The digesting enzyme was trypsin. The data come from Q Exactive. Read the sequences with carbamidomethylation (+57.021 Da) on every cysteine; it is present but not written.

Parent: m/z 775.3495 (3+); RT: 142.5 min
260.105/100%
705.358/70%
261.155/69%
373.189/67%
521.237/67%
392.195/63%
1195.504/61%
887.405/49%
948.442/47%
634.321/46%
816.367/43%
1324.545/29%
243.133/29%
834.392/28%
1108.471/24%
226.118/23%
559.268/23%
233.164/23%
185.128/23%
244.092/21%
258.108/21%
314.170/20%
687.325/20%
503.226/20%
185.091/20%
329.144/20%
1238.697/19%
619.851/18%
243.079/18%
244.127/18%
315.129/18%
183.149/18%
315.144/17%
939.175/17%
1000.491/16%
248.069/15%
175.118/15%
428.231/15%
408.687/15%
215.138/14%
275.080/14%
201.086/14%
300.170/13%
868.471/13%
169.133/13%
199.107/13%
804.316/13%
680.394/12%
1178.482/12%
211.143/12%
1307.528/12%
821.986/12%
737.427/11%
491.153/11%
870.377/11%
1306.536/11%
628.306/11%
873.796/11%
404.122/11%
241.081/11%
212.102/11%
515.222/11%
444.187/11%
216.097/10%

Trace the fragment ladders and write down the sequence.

The precursor m/z of 775.3495 at charge 3+ translates to a neutral mass of 2323.027 Da.

The y-ion series, read from the C-terminus, with a start of 19.018 (water plus a proton):
y2 261.155: +242.137 = a gap (could be E + L/I, or K + N, in either order)
y3 392.195: +131.040 = M
y4 521.237: +129.042 = E
y5 634.321: +113.084 = L/I
y6 705.358: +71.037 = A
y7 834.392: +129.034 = E
y8 948.442: +114.050 = N
y9 1108.471: +160.029 = C(+57.02)
y10 1195.504: +87.033 = S
y11 1324.545: +129.041 = E
Spacing between the final y ion and MH+: 999.49 = an unassigned stretch

The b-ion series, read from the N-terminus, with a start of 1.007 (one proton):
b2 260.105: +259.098 = a gap (could be C(+57.02) + V, or M + Q, in either order)
b3 373.189: +113.084 = L/I
b4 559.268: +186.079 = W
b5 687.325: +128.057 = Q
b6 816.367: +129.042 = E
b7 887.405: +71.038 = A
b8 1000.491: +113.086 = L/I

From these steps alone: [259.098 Da]LWQEALESCNEALEM[242.137 Da]. Leu and Ile weigh the same, so both are written L.

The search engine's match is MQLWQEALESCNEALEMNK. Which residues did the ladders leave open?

259.098: MQ, 259.099 by calculation
242.137: NK, 242.138 by calculation
Calculated mass 2323.028 Da; observed 2323.027 Da.

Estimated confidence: 0.99
Peak identities: [(260.105, "b2"), (705.358, "y6"), (261.155, "y2"), (373.189, "b3"), (521.237, "y4"), (392.195, "y3"), (1195.504, "y10"), (887.405, "b7"), (948.442, "y8"), (634.321, "y5"), (816.367, "b6"), (1324.545, "y11"), (243.133, "int. LE"), (834.392, "y7"), (1108.471, "y9"), (559.268, "b4"), (185.128, "int. AL"), (244.092, "int. NE"), (258.108, "int. QE"), (314.170, "int. EAL"), (687.325, "b5"), (503.226, "y4-H2O"), (329.144, "int. QEA"), (243.079, "b2-NH3"), (244.127, "y2-NH3"), (315.129, "int. NEA"), (315.144, "int. WQ"), (1000.491, "b8"), (248.069, "int. SC"), (428.231, "int. QLW"), (215.138, "int. LE-CO"), (275.080, "int. CN"), (201.086, "int. EA"), (300.170, "int. LW"), (1178.482, "y10-NH3"), (1307.528, "y11-NH3"), (491.153, "int. ESCN"), (870.377, "b7-NH3"), (1306.536, "y11-H2O"), (404.122, "int. CNE"), (515.222, "int. WQEA"), (444.187, "int. WQE"), (216.097, "int. NE-CO")]